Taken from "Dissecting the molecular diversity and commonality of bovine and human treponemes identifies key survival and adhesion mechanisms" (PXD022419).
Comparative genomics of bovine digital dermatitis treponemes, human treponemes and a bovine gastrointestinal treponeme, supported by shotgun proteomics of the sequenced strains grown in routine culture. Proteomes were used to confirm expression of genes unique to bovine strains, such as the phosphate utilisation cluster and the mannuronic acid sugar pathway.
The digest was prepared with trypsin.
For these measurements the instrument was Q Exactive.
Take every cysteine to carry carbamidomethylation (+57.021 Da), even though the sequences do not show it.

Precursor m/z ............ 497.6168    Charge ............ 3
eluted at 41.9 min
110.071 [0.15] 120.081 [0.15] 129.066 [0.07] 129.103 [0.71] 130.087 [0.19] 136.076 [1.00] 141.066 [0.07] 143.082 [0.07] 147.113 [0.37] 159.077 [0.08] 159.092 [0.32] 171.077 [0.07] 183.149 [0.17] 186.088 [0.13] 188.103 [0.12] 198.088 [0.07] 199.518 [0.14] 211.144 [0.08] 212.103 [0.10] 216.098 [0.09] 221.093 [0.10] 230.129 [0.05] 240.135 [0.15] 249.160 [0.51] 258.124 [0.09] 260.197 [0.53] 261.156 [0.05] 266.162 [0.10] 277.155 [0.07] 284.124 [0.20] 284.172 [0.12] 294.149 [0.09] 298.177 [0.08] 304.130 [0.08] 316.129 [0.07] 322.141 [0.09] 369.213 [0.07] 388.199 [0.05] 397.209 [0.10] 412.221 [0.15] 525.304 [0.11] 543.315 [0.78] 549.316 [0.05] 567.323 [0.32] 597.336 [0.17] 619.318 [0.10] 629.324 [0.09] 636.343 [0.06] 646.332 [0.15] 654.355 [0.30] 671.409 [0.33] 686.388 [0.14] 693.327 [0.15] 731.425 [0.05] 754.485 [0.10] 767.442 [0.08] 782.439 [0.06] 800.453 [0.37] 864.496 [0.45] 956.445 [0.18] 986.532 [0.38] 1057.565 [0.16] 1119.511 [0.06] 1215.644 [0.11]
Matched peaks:
mz,ion
147.113,y1 +K
284.172,y2 +H
567.323,y5 +PSV
654.355,y6 +S
767.442,y7 +L
864.496,y8 +P
216.098,b2 +NT
129.103,y1-H2O
130.087,y1-NH3
266.162,y2-H2O
549.316,y5-H2O
636.343,y6-H2O
198.088,b2-H2O
188.103,a2
298.177,internal PLS
110.071,imm(H)
Best match: NTLGQLPLSPSVHK (0.99)
Formula: C66H111N19O20 | Error: +2.2 ppm | Matched intensity: 28% | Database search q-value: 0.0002 | Precursor neutral mass: 1489.829 Da
Probable co-eluting peptide: IYGTAWEKPADLK, 3+, precursor 497.93. Ions: y2 260.197, b2 277.155, y5 543.315, y6 671.409, y7 800.453, y8 986.532, y9 1057.565, y11 1215.644